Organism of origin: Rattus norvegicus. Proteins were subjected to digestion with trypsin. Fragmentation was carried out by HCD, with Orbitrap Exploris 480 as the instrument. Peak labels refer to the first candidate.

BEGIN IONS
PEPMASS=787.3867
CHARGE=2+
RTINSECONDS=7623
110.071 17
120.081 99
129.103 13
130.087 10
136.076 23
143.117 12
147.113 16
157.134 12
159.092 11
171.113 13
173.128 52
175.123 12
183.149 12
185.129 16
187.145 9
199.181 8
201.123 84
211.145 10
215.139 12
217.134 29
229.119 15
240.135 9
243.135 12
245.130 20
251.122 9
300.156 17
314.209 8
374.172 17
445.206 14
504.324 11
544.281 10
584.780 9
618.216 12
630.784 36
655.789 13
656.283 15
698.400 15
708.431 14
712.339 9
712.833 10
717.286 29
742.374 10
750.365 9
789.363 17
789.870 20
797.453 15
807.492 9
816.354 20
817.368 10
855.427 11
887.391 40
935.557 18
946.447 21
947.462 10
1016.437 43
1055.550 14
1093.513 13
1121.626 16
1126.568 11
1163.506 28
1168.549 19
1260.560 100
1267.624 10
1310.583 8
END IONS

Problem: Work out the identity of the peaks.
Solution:
mz,ion
618.216,y4
717.286,y5 +V
816.354,y6 +V
887.391,y7 +A
1016.437,y8 +E
1163.506,y9 +F
1260.560,y10 +P
630.784,y10²⁺
201.123,b2 +SI
314.209,b3 +L
173.128,a2
143.117,int AV-CO
171.113,int AV
183.149,int LP-CO
211.145,int LP
217.134,int PF-CO
245.130,int PF
300.156,int EAV
374.172,int PFE
445.206,int PFEA
544.281,int PFEAV
120.081,imm(F)
136.076,imm(Y)

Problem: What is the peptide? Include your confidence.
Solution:
1) SILPFEAVVC(+45.99)MYR: near certain, 99%

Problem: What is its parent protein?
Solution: Retinol dehydrogenase 10 (Rdh10, Q80ZF7), residues 301 to 313.

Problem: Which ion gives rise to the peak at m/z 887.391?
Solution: For m/z 887.391, the assignment is y7: the last 7 residues (AVVCMYR), charge 1+.

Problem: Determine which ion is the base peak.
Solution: It is y10 at m/z 1260.560: the last 10 residues (PFEAVVCMYR), charge 1+.

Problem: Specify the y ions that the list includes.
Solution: y4, y5, y6, y7, y8, y9 and y10.